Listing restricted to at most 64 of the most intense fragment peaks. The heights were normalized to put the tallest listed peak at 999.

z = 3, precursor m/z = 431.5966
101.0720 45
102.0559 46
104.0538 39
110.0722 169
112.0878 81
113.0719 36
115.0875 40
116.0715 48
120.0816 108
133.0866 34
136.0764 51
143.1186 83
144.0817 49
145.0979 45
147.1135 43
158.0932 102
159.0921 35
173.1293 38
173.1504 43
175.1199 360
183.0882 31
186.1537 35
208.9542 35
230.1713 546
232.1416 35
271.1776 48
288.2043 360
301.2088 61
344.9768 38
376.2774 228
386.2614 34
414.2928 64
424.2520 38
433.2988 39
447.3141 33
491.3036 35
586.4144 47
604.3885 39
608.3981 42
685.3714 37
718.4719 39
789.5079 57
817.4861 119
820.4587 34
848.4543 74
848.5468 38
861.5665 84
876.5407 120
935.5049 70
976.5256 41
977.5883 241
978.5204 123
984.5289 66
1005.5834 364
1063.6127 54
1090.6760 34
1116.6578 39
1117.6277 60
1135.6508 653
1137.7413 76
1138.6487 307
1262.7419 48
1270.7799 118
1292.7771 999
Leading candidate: [TMT6plex]-MK[TMT6plex]ASELR - firm
Modified residues: a TMT 6/10/11-plex tag on the N-terminus and a TMT 6/10/11-plex tag on K2 | Intensity explained: 48% | Bonds covered: 5 of 6 | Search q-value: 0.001 | Taxon: Cupriavidus necator | Observed mass: 1291.768 Da | Order taken from the database: M1-K2
Peak labels: 102.0559 -> Imm-E, 104.0538 -> Imm-M, 112.0878 -> Imm-R-NH3, 158.0932 -> y1-NH3, 175.1199 -> y1, 230.1713 -> whole tag, 271.1776 -> y2-NH3, 288.2043 -> y2, 718.4719 -> b2, 789.5079 -> b3, 848.5468 -> a4, 876.5407 -> b4, 977.5883 -> a5, 1005.5834 -> b5, 1292.7771 -> p

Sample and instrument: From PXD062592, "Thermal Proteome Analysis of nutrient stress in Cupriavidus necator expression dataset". Sample from Cupriavidus necator H16. Sample details: strain: H16; material: cells. Peptides were generated by digestion with trypsin. Which instrument? Q Exactive. Fragment m/z values are singly charged equivalents where a charge could be assigned, and as recorded otherwise.